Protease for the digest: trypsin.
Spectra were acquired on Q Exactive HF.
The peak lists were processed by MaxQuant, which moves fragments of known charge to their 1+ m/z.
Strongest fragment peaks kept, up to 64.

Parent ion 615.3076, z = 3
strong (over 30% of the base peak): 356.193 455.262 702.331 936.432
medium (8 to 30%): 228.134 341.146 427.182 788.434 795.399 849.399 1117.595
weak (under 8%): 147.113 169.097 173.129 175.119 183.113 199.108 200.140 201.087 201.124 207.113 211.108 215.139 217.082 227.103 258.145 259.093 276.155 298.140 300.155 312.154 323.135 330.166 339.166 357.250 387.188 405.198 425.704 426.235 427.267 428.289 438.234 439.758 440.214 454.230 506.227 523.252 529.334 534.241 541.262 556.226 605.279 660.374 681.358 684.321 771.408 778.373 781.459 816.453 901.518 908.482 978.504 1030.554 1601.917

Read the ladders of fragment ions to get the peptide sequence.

Precursor m/z = 615.3076, charge = 3+, neutral mass = 1842.901 Da.

y-ion ladder, read starting at the C-terminus, from H2O plus a proton (19.018):
y1 147.113: +128.095 = K
y2 276.155: +129.042 = E
y3 405.198: +129.043 = E
y4 534.241: +129.043 = E
y5 605.279: +71.038 = A
y6 702.331: +97.052 = P
y7 849.399: +147.068 = F
y8 936.432: +87.033 = S
Difference between MH+ and the last y ion: 907.48 = a stretch of undetermined residues

b ladder as read from the N-terminus, with a proton (1.007) as the base:
b2 228.134: +227.127 = a gap that fits A + R, or L/I + N, or Q + V (order open)
b3 356.193: +128.059 = Q
b4 455.262: +99.069 = V
b6 681.358: +226.096 = a gap that fits E + P (order open)
b7 795.399: +114.041 = N
b8 908.482: +113.083 = L/I

Result: [227.127 Da]QV[226.096 Da]NLSFPAEEEK, incomplete where a mass is shown. L is written for L/I.

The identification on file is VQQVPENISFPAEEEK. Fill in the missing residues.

Gap 227.127 -> VQ (227.127)
Gap 226.096 -> PE (226.095)
Its calculated mass is 1842.900 Da, and the precursor gives 1842.901.

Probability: 0.99
Explained peaks: 147.113: y1; 169.097: int. PA; 173.129: int. IS-CO; 183.113: int. IS-H2O; 199.108: int. PE-CO; 200.140: a2; 201.087: int. AE; 201.124: int. IS; 211.108: b2-NH3; 227.103: int. PE; 228.134: b2; 258.145: y2-H2O; 259.093: int. EE; 276.155: y2; 298.140: int. PAE; 323.135: int. PEN-H2O; 339.166: b3-NH3; 341.146: int. PEN; 356.193: b3; 387.188: y3-H2O; 405.198: y3; 427.182: int. PAEE; 427.267: a4; 438.234: b4-NH3; 440.214: int. VPEN; 454.230: int. QVPE; 455.262: b4; 534.241: y4; 541.262: int. PENIS; 556.226: int. PAEEE; 605.279: y5; 681.358: b6; 684.321: y6-H2O; 702.331: y6; 778.373: b7-NH3; 795.399: b7; 849.399: y7; 908.482: b8; 936.432: y8